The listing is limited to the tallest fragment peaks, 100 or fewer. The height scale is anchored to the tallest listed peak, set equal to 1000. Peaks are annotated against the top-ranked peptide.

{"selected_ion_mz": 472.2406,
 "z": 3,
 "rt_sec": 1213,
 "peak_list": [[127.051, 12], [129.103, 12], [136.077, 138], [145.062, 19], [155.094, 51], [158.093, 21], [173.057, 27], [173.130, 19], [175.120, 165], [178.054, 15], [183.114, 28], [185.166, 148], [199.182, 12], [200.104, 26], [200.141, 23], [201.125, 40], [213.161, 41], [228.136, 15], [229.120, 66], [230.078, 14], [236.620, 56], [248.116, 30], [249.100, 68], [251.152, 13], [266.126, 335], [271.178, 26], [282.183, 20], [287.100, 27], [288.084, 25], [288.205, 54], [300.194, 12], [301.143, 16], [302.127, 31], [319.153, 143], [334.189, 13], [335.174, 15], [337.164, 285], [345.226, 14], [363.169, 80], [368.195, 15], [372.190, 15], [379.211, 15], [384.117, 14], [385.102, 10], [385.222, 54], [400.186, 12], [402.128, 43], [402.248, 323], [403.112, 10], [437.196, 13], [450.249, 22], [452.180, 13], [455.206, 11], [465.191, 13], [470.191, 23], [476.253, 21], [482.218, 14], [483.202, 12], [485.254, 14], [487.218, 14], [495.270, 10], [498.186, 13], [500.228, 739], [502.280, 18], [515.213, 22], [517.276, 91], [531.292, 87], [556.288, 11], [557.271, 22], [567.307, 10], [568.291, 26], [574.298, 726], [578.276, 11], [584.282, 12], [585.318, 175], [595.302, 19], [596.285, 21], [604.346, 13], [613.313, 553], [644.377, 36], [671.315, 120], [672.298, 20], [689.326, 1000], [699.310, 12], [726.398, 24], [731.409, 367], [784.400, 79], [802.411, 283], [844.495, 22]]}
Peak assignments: 175.120 = y(1) +R; 288.205 = y(2) +I; 402.248 = y(3) +N; 517.276 = y(4) +D; 574.298 = y(5) +G; 689.326 = y(6) +D; 802.411 = y(7) +L; 266.126 = b(2) +HQ; 337.164 = b(3) +A; 500.228 = b(4) +Y; 613.313 = b(5) +I; 726.398 = b(6) +L; 158.093 = y(1)-17; 271.178 = y(2)-17; 385.222 = y(3)-17; 556.288 = y(5)-18; 557.271 = y(5)-17; 671.315 = y(6)-18; 672.298 = y(6)-17; 784.400 = y(7)-18; 248.116 = b(2)-18; 249.100 = b(2)-17; 319.153 = b(3)-18; 482.218 = b(4)-18; 483.202 = b(4)-17; 595.302 = b(5)-18; 596.285 = b(5)-17; 585.318 = a(5); 145.062 = int(DG-28); 173.057 = int(DG); 200.104 = int(QA); 200.141 = int(NI-28); 201.125 = int(LD-28); 228.136 = int(NI); 229.120 = int(LD); 230.078 = int(DN); 287.100 = int(GDN); 288.084 = int(DGD); 363.169 = int(QAY); 400.186 = int(GDNI); 402.128 = int(DGDN); 476.253 = int(QAYI); 136.077 = immonium Y
Shortlist:
1. HQAYILDGDNIR	99%
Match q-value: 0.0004 | Protein match: Adenylyl-sulfate kinase (cysC, Q1PYG3) | Position in protein: 58-69 | Protein's organism: Kuenenia stuttgartiensis | Stretches of unproven order: H1-Q2

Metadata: Source organism: Candidatus Kuenenia stuttgartensis. Sample conditions: run type: fraction series; strain: CSTR1; material: cell extract; extract: size exclusion fraction F18 (0.5 mL); fraction: F18. Digestion protease: trypsin. Setup: Orbitrap Fusion, HCD.